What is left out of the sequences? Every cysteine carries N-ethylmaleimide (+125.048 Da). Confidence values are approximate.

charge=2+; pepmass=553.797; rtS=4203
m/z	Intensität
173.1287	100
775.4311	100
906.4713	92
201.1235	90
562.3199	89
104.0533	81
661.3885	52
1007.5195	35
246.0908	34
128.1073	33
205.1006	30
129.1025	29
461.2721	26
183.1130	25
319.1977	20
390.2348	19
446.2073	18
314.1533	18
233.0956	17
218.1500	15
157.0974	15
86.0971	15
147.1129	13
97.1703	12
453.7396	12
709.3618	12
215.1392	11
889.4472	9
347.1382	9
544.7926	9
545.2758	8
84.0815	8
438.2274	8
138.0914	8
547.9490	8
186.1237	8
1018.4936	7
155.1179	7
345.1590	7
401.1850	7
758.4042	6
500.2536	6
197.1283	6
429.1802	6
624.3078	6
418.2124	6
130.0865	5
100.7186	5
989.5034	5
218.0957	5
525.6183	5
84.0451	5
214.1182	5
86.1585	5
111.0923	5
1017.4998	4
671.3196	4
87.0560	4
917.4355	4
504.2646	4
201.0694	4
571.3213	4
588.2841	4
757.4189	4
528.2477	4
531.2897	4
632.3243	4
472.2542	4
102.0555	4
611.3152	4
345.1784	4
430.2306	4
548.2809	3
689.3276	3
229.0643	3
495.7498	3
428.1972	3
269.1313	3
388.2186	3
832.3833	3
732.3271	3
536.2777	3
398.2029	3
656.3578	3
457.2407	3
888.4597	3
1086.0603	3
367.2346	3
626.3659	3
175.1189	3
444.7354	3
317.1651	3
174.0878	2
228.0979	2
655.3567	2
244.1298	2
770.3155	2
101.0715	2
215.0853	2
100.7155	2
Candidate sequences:
* VTMNVTAATAK, 0.99
PTMs: none
Molecular formula: C46H83N13O16S
Explained intensity: 78%
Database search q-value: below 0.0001
From protein: Rhea, isoform B (rhea, Q9VSL8)
Protein's organism: Drosophila melanogaster
Neutral mass: 1105.579 Da
Peak assignments:
a2+ 173.1287
y8+ 775.4311
y9+ 906.4713
b2+ 201.1235
y6+ 562.3199
imm M 104.0533
y7+ 661.3885
y10+ 1007.5195
int(MN) 246.0908
int(TM-CO) 205.1006
y1-H2O+ 129.1025
y5+ 461.2721
b2-H2O+ 183.1130
y3+ 319.1977
y4+ 390.2348
b4+ 446.2073
b3-H2O+ 314.1533
int(TM) 233.0956
y2+ 218.1500
y1+ 147.1129
y9++ 453.7396
b9+ 889.4472
int(TMN) 347.1382
precursor-H2O++ 544.7926
b5+ 545.2758
imm K-NH3 84.0815
int(NV-CO) 186.1237
int(MNV) 345.1590
y8-NH3+ 758.4042
b4-NH3+ 429.1802
a4+ 418.2124
y1-NH3+ 130.0865
y10-H2O+ 989.5034
int(MN-CO) 218.0957
int(NV) 214.1182
imm N 87.0560
y10++ 504.2646
y8-H2O+ 757.4189
b5-NH3+ 528.2477
int(TAAT) 345.1784
y10-NH3++ 495.7498
b4-H2O+ 428.1972
y8++ 388.2186
y9-H2O+ 888.4597
y9-H2O++ 444.7354
int(TAA) 244.1298
int(TM-H2O) 215.0853

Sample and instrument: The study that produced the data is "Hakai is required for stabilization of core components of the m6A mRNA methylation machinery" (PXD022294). The origin of the sample is Drosophila melanogaster. Digest: trypsin. Peptides were fragmented with HCD and the spectra were recorded on Q Exactive Plus.